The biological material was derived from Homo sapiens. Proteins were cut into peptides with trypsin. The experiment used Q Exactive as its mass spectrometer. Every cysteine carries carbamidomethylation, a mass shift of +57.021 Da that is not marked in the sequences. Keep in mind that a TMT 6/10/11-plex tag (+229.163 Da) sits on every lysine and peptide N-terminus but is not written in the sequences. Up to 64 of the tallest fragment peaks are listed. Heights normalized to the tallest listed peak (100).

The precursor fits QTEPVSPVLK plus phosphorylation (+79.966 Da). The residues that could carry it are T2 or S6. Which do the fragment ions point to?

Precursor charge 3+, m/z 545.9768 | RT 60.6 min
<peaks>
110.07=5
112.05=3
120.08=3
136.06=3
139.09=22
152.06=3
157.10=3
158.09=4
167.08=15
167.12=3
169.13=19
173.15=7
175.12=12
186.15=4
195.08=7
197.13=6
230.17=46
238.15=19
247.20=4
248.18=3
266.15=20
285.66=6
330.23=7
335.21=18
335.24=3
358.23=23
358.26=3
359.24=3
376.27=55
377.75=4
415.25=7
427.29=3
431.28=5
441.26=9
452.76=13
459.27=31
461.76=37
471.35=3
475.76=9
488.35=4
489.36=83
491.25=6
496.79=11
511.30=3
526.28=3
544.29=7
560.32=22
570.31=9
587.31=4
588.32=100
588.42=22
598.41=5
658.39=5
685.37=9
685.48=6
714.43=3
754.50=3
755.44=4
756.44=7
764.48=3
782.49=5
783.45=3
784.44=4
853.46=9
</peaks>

Putting the modification on S6 matches b2 at 459.27, b3 at 588.32 and b4 at 685.37; putting it on T2 does not. The site is S6: QTEPVS[Phospho]PVLK.

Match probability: 99%
Peaks accounted for: 376.27 (y1); 489.36 (y2); 588.42 (y3); 685.48 (y4); 358.23 (b1); 459.27 (b2); 588.32 (b3); 685.37 (b4); 784.44 (b5); 358.26 (y1-18); 471.35 (y2-18); 754.50 (y5-98); 377.75 (y5-98^2); 427.29 (y6-98^2); 441.26 (b2-18); 570.31 (b3-18); 853.46 (b6-98); 330.23 (a1); 431.28 (a2); 560.32 (a3); 756.44 (a5); 169.13 (PV-28 internal); 197.13 (PV internal); 230.17 (whole tag)